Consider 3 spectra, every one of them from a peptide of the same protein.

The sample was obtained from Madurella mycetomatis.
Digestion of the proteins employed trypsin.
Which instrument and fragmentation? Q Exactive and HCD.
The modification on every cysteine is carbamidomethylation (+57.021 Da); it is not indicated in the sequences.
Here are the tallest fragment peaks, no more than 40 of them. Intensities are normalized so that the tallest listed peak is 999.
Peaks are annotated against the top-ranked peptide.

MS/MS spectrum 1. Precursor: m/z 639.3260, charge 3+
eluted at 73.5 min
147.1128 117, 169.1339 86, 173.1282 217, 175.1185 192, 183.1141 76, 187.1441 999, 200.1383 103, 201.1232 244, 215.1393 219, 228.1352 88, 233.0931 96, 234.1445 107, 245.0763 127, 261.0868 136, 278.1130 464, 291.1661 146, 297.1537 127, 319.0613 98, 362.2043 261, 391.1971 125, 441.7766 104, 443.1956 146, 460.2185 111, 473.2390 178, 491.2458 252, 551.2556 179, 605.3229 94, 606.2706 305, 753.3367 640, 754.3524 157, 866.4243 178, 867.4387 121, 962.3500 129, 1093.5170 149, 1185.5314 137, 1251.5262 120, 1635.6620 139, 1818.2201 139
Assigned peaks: a2 187.1441; y7 753.3367; internal YN 278.1130; y6 606.2706; y4 362.2043; y5 491.2458; internal IS 201.1232; b2 215.1393; internal IS-CO 173.1282; y5-H2O 473.2390; y8 866.4243; y11-H2O 1093.5170; y3 291.1661; internal DE 245.0763; internal IYN 391.1971; y1 147.1128; y2 234.1445; internal NI-CO 200.1383; b5 605.3229; internal NI 228.1352; internal IS-H2O 183.1141
Plausible peptides:
* TIYNISIGTSLFDEAGSK [0.99]

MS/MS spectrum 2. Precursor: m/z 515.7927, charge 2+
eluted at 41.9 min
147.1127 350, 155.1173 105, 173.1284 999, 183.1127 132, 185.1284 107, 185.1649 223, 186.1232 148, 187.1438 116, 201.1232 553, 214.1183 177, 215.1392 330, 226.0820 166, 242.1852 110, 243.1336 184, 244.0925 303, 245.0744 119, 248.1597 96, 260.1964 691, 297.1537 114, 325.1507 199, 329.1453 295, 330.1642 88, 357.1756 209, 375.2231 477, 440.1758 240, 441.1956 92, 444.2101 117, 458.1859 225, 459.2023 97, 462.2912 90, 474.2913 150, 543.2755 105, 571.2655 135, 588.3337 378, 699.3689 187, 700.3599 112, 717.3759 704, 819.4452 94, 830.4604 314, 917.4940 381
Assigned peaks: a2 173.1284; y6 717.3759; y2 260.1964; b2 201.1232; y3 375.2231; y8 917.4940; y5 588.3337; y1 147.1127; internal IE-CO 215.1392; y7 830.4604; internal EN 244.0925; internal NVD 329.1453; internal ENVD 458.1859; internal IEN 357.1756; y6-H2O 699.3689; internal IE 243.1336; internal NV 214.1183; internal EN-H2O 226.0820; y4 474.2913; internal NV-CO 186.1232; b2-H2O 183.1127; internal SIEN 444.2101; y2-H2O 242.1852; internal SIE 330.1642
Plausible peptides:
* LSIENVDLK [0.99]

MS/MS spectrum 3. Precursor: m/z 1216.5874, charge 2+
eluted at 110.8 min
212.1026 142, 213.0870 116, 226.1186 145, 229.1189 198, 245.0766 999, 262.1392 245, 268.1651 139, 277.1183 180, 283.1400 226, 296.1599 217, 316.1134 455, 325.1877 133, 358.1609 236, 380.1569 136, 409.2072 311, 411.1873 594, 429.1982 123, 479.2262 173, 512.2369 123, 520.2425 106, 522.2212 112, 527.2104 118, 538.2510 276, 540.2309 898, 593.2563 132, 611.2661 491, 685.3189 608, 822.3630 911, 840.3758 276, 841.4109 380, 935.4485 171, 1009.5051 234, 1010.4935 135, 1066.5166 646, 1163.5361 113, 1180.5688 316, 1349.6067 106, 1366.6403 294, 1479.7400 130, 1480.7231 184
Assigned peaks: internal DE 245.0766; b8-H2O 822.3630; b5 540.2309; y10 1066.5166; y5 685.3189; b4 411.1873; b6 611.2661; internal DEA 316.1134; y7 841.4109; y11 1180.5688; y3 409.2072; b8 840.3758; y4 538.2510; y2 262.1392; internal IDE 358.1609; y9 1009.5051; internal GPAG 283.1400; b3 296.1599; internal ID 229.1189; internal FE 277.1183; b9-H2O 935.4485; internal GPA 226.1186; a3 268.1651; internal PAGV 325.1877; b6-H2O 593.2563; y13 1479.7400; a5 512.2369; internal AIDE 429.1982; y11-NH3 1163.5361; b5-H2O 522.2212; y12-NH3 1349.6067; y4-H2O 520.2425
Plausible peptides:
* [-17.0265]-QAIDEAQTILWNGPAGVFEFDK [0.99]

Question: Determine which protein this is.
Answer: Phosphoglycerate kinase (MMYC01_206016, A0A175W3X8).

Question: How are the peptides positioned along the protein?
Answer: LSIENVDLK (7-15), TIYNISIGTSLFDEAGSK (247-264), QAIDEAQTILWNGPAGVFEFDK (326-347).

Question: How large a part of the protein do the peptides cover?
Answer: They account for 49 of the protein's 418 residues (12%).